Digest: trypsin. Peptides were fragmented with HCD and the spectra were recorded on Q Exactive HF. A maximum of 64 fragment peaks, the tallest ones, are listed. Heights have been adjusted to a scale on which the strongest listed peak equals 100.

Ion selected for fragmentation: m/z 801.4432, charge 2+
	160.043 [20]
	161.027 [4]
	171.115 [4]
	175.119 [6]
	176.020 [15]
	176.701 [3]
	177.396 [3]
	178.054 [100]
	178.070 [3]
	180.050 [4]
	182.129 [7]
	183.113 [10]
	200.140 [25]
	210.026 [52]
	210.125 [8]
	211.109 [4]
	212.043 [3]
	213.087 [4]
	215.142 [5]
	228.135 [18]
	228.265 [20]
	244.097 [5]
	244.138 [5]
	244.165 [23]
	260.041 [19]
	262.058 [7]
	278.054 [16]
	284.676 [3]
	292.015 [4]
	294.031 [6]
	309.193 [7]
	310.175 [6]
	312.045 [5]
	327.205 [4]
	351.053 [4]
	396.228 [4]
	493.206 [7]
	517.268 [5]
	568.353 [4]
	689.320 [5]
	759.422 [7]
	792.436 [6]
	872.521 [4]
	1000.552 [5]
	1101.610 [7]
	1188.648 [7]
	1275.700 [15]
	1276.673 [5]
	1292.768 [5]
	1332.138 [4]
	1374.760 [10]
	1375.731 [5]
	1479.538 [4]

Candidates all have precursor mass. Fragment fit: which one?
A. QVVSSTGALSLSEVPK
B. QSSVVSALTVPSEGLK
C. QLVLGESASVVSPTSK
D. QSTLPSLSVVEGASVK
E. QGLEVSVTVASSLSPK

A, that is, QVVSSTGALSLSEVPK. In terms of matched b and y ions, the counts are 10 for A, 1 for B, 0 for C, 0 for D and 1 for E.

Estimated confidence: 0.99
Assignments: 244.165 is y2 | 759.422 is y7 | 872.521 is y8 | 1000.552 is y10 | 1101.610 is y11 | 1188.648 is y12 | 1275.700 is y13 | 1374.760 is y14 | 228.135 is b2 | 327.205 is b3 | 210.125 is b2-H2O | 211.109 is b2-NH3 | 309.193 is b3-H2O | 310.175 is b3-NH3 | 396.228 is b4-H2O | 200.140 is a2 | 792.436 is prec-H2O²⁺